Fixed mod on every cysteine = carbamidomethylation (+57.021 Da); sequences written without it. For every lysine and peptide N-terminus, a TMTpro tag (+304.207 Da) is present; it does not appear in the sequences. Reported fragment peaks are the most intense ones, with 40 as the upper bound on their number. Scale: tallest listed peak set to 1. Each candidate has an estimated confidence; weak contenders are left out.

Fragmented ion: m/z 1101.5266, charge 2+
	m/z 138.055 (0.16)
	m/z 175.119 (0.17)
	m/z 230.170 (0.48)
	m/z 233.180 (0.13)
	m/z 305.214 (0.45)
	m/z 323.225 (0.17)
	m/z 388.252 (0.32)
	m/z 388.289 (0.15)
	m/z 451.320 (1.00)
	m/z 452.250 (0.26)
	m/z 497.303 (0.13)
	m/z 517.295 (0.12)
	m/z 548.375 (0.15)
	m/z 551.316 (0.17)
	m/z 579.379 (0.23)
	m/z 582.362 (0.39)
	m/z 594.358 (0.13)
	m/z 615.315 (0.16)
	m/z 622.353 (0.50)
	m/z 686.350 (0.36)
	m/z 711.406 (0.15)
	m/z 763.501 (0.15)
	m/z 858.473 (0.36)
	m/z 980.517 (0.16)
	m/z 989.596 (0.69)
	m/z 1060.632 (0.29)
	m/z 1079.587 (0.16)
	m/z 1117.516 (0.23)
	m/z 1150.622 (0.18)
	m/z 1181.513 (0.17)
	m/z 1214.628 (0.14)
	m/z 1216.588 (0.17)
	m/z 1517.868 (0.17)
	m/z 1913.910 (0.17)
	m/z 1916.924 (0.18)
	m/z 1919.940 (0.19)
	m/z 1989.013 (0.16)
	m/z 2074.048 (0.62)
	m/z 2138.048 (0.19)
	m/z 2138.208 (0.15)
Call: M[Oxidation]EM[Oxidation]EMEQVFEMK
Chance of being right: 55%
Other possibilities: M[Oxidation]EMEM[Oxidation]EQVFEMK, 45%
Protein: Septin-7 (SEPTIN7, Q16181)
Organism: Homo sapiens
Precursor neutral mass: 2201.039 Da
Marked peaks for the first candidate:
451.32	y(1)
305.21	tag ion
582.36	y(2)
858.47	y(4)
452.25	b(1)
1181.51	b(7)-CH4SO
711.41	y(3)
517.30	b(2)-CH4SO

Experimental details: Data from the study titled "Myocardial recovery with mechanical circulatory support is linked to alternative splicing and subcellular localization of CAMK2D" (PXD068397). Sample species: Homo sapiens. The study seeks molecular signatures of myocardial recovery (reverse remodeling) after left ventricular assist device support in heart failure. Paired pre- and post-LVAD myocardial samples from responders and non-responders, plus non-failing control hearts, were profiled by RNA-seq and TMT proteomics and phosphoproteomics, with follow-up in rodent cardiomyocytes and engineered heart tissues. The proteins had been digested by trypsin. Acquisition was done on Q Exactive HF-X. Fragments with a clear isotope pattern were recalculated as singly charged ions.